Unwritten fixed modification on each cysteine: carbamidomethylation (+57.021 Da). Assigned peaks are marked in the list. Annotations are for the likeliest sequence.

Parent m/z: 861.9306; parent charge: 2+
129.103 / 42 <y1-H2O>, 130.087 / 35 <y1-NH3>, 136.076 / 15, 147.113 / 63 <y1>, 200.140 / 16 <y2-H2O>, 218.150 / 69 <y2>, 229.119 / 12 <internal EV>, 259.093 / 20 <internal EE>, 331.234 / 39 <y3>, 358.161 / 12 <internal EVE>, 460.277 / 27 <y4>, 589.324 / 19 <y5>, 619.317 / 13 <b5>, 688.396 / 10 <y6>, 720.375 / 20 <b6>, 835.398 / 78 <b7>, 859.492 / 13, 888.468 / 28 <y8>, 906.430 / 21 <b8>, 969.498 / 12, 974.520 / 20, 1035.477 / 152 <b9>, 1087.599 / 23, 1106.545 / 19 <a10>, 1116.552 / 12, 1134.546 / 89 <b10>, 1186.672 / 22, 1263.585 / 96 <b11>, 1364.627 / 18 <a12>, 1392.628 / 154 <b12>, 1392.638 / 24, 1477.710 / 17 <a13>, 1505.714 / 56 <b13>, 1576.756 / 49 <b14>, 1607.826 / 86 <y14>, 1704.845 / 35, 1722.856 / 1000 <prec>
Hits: {"DRFSLTDAEVEELAK": "99%"}
Mods: none
Formula: C74H119N19O28
Theoretical neutral mass: 1721.8472 Da
Error: -0.3 ppm
Share of listed intensity explained: 93%
Cleavages seen: 11 of 14
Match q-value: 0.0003
Order not shown by the fragments: R2-L5

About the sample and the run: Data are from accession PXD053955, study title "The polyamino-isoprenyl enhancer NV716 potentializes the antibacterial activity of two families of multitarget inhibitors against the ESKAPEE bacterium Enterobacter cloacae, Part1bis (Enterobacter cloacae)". Organism: Enterobacter cloacae. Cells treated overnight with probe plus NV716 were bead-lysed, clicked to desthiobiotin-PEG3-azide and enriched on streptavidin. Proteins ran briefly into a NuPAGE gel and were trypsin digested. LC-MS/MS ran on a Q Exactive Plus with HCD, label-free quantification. Sample details: strain: ATCC 23355; material: cell lysate; extract: streptavidin enrichment of click-labelled proteins. The protein sample was treated with trypsin for digestion. Source instrument: Q Exactive Plus. Multiply charged fragments may be listed at their singly charged m/z, since the data were charge-deconvoluted.